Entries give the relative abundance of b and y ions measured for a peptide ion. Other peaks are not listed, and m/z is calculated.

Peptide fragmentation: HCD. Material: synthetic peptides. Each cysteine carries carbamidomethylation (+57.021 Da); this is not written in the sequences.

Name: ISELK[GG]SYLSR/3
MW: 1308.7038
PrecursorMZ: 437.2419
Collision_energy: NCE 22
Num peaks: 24
175.119 50 y(1)
188.121 10 y(3)++
201.123 170 b(2)
262.151 230 y(2)
269.653 40 y(4)++
313.169 60 y(5)++
330.166 140 b(3)
343.198 90 b(5)++
375.235 579 y(3)
386.714 20 b(6)++
434.238 210 y(6)++
443.250 100 b(4)
468.245 50 b(7)++
490.780 190 y(7)++
524.787 20 b(8)++
538.298 260 y(4)
555.301 150 y(8)++
598.817 999 y(9)++
625.330 529 y(5)
685.388 60 b(5)
772.420 50 b(6)
867.468 70 y(6)
935.483 50 b(7)
980.552 30 y(7)

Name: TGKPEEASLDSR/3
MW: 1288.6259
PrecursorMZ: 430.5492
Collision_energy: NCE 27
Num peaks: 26
159.076 100 b(2)
175.119 60 y(1)
245.635 90 y(4)++
257.137 10 b(5)++
262.151 999 y(2)
287.171 40 b(3)
289.151 80 y(5)++
321.658 150 b(6)++
324.669 10 y(6)++
357.177 110 b(7)++
377.178 919 y(3)
384.224 20 b(4)
400.693 50 b(8)++
490.262 519 y(4)
502.238 180 y(9)++
513.267 120 b(5)
566.286 70 y(10)++
577.294 949 y(5)
594.796 150 y(11)++
642.309 430 b(6)
648.331 280 y(6)
713.346 250 b(7)
777.374 50 y(7)
800.378 190 b(8)
906.416 20 y(8)
1003.469 70 y(9)

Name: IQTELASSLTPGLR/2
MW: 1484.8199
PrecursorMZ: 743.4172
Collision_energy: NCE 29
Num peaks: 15
175.119 50 y(1)
242.150 669 b(2)
343.198 150 b(3)
442.277 599 y(4)
472.240 220 b(4)
543.325 290 y(5)
585.324 80 b(5)
656.409 180 y(6)
686.875 20 y(13)++
743.441 450 y(7)
830.473 809 y(8)
901.510 939 y(9)
1014.594 400 y(10)
1143.637 270 y(11)
1244.684 999 y(12)

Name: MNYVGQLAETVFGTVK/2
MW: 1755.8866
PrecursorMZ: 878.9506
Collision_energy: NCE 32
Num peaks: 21
147.113 50 y(1)
246.091 999 b(2)
246.181 30 y(2)
347.229 40 y(3)
404.250 140 y(4)
409.154 789 b(3)
508.222 70 b(4)
551.319 250 y(5)
565.244 30 b(5)
650.387 90 y(6)
693.302 30 b(6)
751.435 150 y(7)
756.409 10 y(14)++
806.387 30 b(7)
880.477 160 y(8)
951.515 410 y(9)
1064.599 260 y(10)
1192.657 80 y(11)
1249.679 639 y(12)
1348.747 170 y(13)
1511.810 40 y(14)

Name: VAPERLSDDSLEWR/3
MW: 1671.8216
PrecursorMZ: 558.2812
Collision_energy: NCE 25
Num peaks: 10
171.113 150 b(2)
361.198 50 y(2)
490.241 60 y(3)
603.325 20 y(4)
638.818 20 y(10)++
690.357 30 y(5)
703.339 30 y(11)++
751.865 999 y(12)++
787.384 100 y(13)++
805.384 20 y(6)

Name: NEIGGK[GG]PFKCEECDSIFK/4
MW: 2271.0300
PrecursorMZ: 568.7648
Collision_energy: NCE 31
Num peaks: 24
147.113 170 y(1)
244.093 370 b(2)
294.181 200 y(2)
357.182 400 b(6)++
385.181 60 y(6)++
407.265 40 y(3)
494.297 140 y(4)
520.567 160 y(12)+++
601.280 100 y(13)+++
609.324 150 y(5)
620.287 50 y(14)+++
639.294 120 y(15)+++
658.286 190 y(10)++
676.989 140 y(16)+++
731.821 130 y(11)++
769.355 200 y(6)
780.347 999 y(12)++
898.398 100 y(7)
901.416 50 y(13)++
929.927 50 y(14)++
958.438 150 y(15)++
1027.440 50 y(8)
1187.471 110 y(9)
1315.566 30 y(10)

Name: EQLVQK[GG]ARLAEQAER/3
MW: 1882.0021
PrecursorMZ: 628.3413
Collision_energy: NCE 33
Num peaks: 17
175.119 80 y(1)
258.108 170 b(2)
371.193 60 b(3)
375.199 10 y(3)
470.261 20 b(4)
486.765 50 y(8)++
503.257 60 y(4)
522.283 170 y(9)++
632.300 30 y(5)
643.352 340 y(10)++
703.337 40 y(6)
707.381 999 y(11)++
756.916 819 y(12)++
813.458 789 y(13)++
816.421 40 y(7)
877.487 10 y(14)++
911.495 10 b(7)

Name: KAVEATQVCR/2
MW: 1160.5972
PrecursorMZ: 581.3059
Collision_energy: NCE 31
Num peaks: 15
175.119 80 y(1)
200.139 170 b(2)
299.208 170 b(3)
335.150 90 y(2)
428.250 60 b(4)
434.218 60 y(3)
499.287 40 b(5)
562.277 130 y(4)
663.324 390 y(5)
728.394 20 b(7)
734.361 629 y(6)
827.462 20 b(8)
863.404 939 y(7)
962.472 999 y(8)
1033.510 999 y(9)

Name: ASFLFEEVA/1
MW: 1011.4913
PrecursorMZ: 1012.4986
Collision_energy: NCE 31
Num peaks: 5
306.145 999 b(3)
419.229 854 b(4)
566.297 254 b(5)
695.340 182 b(6)
824.383 236 b(7)